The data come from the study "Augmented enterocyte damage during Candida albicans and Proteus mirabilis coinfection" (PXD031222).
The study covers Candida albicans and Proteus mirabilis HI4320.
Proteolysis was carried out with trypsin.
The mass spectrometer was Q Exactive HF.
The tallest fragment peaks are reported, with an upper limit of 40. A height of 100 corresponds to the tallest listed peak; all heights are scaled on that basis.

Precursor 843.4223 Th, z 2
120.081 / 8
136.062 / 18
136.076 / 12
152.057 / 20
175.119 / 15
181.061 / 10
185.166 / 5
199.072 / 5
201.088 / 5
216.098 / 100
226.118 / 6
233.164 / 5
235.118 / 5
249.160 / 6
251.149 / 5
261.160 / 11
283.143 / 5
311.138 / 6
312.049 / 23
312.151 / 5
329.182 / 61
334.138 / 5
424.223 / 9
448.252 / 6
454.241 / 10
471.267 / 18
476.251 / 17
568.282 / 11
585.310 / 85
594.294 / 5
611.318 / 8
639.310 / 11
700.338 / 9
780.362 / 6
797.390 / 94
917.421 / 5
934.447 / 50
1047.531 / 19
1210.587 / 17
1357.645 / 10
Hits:
  SQLFYIHPDNPQAR [confident, 99%]
Modifications: none; Molecular formula: C76H112N22O22; Monoisotopic mass: 1684.8322 Da; Explained intensity: 85%; Bond coverage: 10 of 13; Protein match: DsRNA-binding protein (PMI1341, B4EW32); Residues whose order the peaks leave open: S1-Q2, P11-A13
Fragment ions: 216.098 -> b2; 797.390 -> y7; 585.310 -> y5; 329.182 -> b3; 934.447 -> y8; 1047.531 -> y9; 471.267 -> y4; 476.251 -> b4; 1210.587 -> y10; 175.119 -> y1; 136.076 -> immonium Y; 261.160 -> internal LF; 639.310 -> b5; 568.282 -> y5-NH3; 454.241 -> y4-NH3; 700.338 -> y6; 424.223 -> internal LFY; 120.081 -> immonium F; 611.318 -> a5; 780.362 -> y7-NH3; 226.118 -> internal PQ; 311.138 -> internal FY; 448.252 -> a4; 233.164 -> internal LF-CO; 199.072 -> b2-NH3; 917.421 -> y8-NH3; 235.118 -> internal HP; 283.143 -> internal FY-CO; 251.149 -> internal IH